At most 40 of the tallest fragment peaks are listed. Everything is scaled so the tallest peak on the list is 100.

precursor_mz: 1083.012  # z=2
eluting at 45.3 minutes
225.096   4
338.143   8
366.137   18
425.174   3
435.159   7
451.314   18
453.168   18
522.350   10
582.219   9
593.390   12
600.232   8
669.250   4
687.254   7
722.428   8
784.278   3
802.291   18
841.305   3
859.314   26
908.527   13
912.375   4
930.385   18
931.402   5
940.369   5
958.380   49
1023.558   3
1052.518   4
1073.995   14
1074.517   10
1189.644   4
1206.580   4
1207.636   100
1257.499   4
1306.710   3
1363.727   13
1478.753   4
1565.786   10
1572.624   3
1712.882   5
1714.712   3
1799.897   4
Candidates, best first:
1. (+42.01)-ADHSFSDGVPSDSVEAAK(+304.21) | firm, 99%
Elemental formula: C86[13C]7H142N22[15N]2O35
Bonds covered: 13 of 17
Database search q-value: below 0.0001
Source protein: Nucleosome assembly protein 1-like 4 (NAP1L4, Q99733)
Protein's organism: Homo sapiens
Observed mass: 2164.009 Da
Order taken from the database: A1-H3, P10-S11, S13-V14
Ion assignments: 225.096 [int. HS]; 338.143 [a3]; 366.137 [b3]; 425.174 [a4]; 435.159 [b4-18]; 451.314 [y1]; 453.168 [b4]; 522.350 [y2]; 582.219 [b5-18]; 593.390 [y3]; 600.232 [b5]; 669.250 [b6-18]; 722.428 [y4]; 784.278 [b7-18]; 802.291 [b7]; 841.305 [b8-18]; 859.314 [b8]; 908.527 [y6]; 930.385 [a9]; 940.369 [b9-18]; 958.380 [b9]; 1023.558 [y7]; 1073.995 [precursor-18^2]; 1189.644 [y9-18]; 1207.636 [y9]; 1257.499 [b12]; 1306.710 [y10]; 1363.727 [y11]; 1478.753 [y12]; 1565.786 [y13]; 1572.624 [b15]; 1714.712 [b17]; 1799.897 [y15]

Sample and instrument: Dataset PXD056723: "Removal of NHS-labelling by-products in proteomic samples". Species listed for the study: Homo sapiens and Bos taurus. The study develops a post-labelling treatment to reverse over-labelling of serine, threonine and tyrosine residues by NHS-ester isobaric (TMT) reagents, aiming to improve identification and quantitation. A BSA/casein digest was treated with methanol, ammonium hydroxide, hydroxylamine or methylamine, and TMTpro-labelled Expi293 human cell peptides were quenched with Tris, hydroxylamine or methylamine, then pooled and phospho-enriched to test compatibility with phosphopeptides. Conditions of this sample: strain: Expi293; material: cell line tryptic peptides; treatment: Tris quench. Peptides were produced with trypsin as the protease. Which instrument and fragmentation? Orbitrap Ascend and HCD.